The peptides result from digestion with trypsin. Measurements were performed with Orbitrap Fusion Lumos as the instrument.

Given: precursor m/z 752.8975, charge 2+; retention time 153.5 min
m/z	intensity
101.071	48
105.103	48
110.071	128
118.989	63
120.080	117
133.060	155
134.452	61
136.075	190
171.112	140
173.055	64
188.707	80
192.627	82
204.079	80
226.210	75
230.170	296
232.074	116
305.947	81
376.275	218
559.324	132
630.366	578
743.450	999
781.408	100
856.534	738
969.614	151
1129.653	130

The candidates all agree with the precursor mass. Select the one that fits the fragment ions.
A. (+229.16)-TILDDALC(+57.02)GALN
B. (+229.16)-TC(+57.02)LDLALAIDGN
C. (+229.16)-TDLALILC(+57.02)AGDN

(C)

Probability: 0.99
Peak assignments:
  133.060 y1
  173.055 internal GD
  204.079 internal C(+57.02)A-CO
  230.170 cleaved tag
  232.074 internal C(+57.02)A
  559.324 b3
  630.366 b4
  743.450 b5
  856.534 b6
  969.614 b7
  1129.653 b8